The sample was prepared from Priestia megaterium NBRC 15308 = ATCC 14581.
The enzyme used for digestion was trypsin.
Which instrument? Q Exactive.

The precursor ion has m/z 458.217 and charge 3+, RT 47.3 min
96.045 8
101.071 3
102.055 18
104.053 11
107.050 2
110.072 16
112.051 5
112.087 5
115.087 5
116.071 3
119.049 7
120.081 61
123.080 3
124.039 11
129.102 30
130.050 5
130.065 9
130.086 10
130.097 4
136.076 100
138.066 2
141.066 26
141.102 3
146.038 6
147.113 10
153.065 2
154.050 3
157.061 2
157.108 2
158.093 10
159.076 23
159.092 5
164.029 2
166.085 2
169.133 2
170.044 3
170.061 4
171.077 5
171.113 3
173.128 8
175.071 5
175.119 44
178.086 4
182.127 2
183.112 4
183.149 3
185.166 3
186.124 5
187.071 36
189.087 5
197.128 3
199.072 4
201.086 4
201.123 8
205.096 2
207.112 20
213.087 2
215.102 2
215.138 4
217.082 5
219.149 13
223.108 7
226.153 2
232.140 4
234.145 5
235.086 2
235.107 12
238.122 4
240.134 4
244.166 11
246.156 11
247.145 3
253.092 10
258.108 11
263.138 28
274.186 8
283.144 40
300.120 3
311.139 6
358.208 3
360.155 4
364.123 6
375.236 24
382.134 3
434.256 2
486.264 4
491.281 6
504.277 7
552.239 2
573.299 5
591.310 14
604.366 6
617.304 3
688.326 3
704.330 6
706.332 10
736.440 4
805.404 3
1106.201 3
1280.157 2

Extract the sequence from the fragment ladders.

The precursor sits at m/z 458.217 with charge 3+, so the neutral mass is 1371.629 Da.

y series, C-terminal residue first, counted from water plus a proton (19.018):
y1 175.119: +156.101 = R
y2 274.186: +99.067 = V
y3 375.236: +101.050 = T
y4 504.277: +129.041 = E
y5 591.310: +87.033 = S
y6 706.332: +115.022 = D
y7 805.404: +99.072 = V
From the last y ion to the whole peptide (MH+): 567.23 = residues not identified by this step

The b ions, taken from the N-terminus, build up from a proton (1.007):
b 187.071: +186.064 = a gap (could be W, or A + D, or E + G, in either order)
b 258.108: +71.037 = A

The complement of y 805.404 lies 310.13 from b 258.108: a gap (could be F + Y, in either order)

Combined: <gap 186.064>A<gap 310.13>VDSETVR. These steps give only the mass of each gap.

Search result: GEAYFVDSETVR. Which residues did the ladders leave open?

186.064 = GE (calculated 186.064)
310.13 = YF (calculated 310.132)
Calculated mass 1371.631 Da; observed 1371.629 Da.

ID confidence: high, 99%
Peak annotations: 175.12 = y1 +R; 274.19 = y2 +V; 375.24 = y3 +T; 504.28 = y4 +E; 591.31 = y5 +S; 706.33 = y6 +D; 805.40 = y7 +V; 187.07 = b2 +GE; 258.11 = b3 +A; 157.11 = y1-H2O; 158.09 = y1-NH3; 358.21 = y3-NH3; 486.26 = y4-H2O; 573.30 = y5-H2O; 688.33 = y6-H2O; 159.08 = a2; 173.13 = int(TV-CO); 183.11 = int(TV-H2O); 189.09 = int(SE-CO); 199.07 = int(SE-H2O); 201.09 = int(EA); 201.12 = int(TV); 207.11 = int(AY-CO); 215.10 = int(VD); 217.08 = int(SE); 219.15 = int(FV-CO); 235.11 = int(AY); 247.15 = int(FV); 283.14 = int(YF-CO); 311.14 = int(YF); 102.06 = immonium E; 112.09 = immonium R-NH3; 120.08 = immonium F; 136.08 = immonium Y